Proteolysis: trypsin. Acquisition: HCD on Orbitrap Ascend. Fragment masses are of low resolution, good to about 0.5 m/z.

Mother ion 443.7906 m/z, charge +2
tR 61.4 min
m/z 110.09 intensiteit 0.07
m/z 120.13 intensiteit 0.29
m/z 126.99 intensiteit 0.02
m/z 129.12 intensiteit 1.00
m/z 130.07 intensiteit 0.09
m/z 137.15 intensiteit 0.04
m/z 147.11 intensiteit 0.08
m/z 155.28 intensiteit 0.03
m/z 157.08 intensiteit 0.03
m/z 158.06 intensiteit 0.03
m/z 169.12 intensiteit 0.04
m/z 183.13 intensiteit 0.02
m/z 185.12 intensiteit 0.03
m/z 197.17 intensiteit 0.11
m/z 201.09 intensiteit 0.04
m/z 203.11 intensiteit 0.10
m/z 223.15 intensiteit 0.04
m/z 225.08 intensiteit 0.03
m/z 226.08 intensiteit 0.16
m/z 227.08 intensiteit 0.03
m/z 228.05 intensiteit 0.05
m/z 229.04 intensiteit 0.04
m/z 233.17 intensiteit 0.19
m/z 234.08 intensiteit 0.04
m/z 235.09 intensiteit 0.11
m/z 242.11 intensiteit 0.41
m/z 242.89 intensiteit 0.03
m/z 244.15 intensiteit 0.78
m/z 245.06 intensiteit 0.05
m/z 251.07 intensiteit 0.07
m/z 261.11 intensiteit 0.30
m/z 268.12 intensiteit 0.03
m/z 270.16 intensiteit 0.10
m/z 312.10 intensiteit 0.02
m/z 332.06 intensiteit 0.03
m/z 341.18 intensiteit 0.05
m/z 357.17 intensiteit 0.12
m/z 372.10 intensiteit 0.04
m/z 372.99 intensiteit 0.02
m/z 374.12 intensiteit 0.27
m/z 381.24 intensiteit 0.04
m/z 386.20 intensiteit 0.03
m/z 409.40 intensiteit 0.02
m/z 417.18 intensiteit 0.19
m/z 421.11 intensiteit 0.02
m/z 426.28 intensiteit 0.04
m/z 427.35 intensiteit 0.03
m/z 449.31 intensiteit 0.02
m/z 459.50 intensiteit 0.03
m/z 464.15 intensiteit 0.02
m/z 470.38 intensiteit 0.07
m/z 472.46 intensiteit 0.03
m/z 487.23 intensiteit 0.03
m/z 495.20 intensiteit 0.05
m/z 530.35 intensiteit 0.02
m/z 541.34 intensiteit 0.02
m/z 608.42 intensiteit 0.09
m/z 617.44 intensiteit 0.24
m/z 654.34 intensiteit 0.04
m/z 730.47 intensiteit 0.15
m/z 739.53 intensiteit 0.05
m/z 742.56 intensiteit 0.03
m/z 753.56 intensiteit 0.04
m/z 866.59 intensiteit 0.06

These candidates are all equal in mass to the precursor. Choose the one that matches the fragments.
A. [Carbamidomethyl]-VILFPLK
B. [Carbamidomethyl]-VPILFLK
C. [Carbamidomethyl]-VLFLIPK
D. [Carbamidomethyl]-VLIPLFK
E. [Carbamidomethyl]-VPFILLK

Answer: C
Match counts for b and y ions: 7 for A, 4 for B, 10 for C, 5 for D and 5 for E.

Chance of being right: 90%
Annotated peaks: {"147.11": "y1", "244.15": "y2", "357.17": "y3", "470.38": "y4", "617.44": "y5", "730.47": "y6", "157.08": "b1", "270.16": "b2", "417.18": "b3", "530.35": "b4", "226.08": "y2-H2O", "129.12": "a1", "242.11": "a2", "120.13": "Imm-F"}